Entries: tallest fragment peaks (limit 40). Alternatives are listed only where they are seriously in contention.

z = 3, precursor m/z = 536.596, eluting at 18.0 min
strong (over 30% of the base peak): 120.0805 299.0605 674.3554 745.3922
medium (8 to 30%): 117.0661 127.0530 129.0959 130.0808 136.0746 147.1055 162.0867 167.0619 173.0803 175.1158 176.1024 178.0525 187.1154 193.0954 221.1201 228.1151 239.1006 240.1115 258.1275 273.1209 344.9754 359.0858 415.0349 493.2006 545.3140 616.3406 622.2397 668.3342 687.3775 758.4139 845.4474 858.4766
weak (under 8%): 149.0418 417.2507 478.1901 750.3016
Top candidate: FDETEQALANE[+57.0215]RK, unlikely or LYRNAESDNQELR, unlikely
Another sequence also explains some of the peaks.
Precursor neutral mass: 1606.766 Da
Peak identities (best match):
* 674.3554 = y5
* 858.4766 = y7 +AL
* 493.2006 = b4
* 622.2397 = b5 +E
* 750.3016 = b6 +Q
* 120.0805 = imm F

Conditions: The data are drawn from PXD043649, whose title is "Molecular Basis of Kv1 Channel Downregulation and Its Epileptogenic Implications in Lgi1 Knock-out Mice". Source species: Mus musculus. Conditions of this sample: extract: anti-Kv1.2 immunoprecipitate (CHAPS-solubilised). The enzyme used for digestion was trypsin. Tandem mass spectra were obtained on Q Exactive.